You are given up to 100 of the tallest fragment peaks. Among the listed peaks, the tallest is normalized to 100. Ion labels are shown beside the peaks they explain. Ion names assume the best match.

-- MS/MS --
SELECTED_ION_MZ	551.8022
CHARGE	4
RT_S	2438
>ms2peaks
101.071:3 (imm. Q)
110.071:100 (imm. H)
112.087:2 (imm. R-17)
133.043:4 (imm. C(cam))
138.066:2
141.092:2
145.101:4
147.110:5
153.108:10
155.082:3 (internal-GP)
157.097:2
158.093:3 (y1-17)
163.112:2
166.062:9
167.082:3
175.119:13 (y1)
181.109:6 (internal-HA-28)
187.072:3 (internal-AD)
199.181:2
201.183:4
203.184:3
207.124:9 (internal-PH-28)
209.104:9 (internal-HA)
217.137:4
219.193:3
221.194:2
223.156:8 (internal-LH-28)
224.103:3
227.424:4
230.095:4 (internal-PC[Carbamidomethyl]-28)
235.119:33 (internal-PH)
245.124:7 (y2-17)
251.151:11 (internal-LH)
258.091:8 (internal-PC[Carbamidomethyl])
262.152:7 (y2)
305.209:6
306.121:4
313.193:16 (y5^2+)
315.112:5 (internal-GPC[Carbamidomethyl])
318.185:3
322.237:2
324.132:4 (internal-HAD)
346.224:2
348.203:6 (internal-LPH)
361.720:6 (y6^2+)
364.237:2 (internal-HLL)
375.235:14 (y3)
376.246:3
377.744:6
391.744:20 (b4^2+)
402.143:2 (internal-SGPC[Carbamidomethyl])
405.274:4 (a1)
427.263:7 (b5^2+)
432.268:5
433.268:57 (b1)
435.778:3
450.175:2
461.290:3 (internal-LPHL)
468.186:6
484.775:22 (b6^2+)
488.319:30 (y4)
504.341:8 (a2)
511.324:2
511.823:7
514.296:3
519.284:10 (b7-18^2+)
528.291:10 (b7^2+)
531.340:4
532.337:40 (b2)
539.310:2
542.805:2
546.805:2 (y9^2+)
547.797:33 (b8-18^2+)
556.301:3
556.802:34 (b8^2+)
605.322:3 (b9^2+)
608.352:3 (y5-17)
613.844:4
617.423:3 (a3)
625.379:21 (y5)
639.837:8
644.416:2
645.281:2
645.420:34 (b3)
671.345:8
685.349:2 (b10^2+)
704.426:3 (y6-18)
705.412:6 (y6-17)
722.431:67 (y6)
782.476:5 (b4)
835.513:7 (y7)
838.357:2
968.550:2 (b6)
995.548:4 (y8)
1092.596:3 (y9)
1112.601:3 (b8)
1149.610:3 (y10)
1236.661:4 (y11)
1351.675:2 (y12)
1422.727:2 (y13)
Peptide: [iTRAQ8plex]-QVLHADSGPC[Carbamidomethyl]LPHLLSR
Posterior probability: 99%
Modified residues: an iTRAQ 8-plex tag on the N-terminus and carbamidomethylation on C10
Mass error: -1.9 ppm
Backbone bonds with an ion: 16 of 16
Neutral mass: 2203.180 Da
Residues whose order the peaks leave open: none

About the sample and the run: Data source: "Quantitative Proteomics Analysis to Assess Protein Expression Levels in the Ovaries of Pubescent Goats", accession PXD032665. Sample source (organism): Capra hircus. Sample details: strain: Anhui white goat; material: ovary; itraq mix: prepubertal and pubertal ovaries. Digestion was done with trypsin. Data were collected on Q Exactive HF.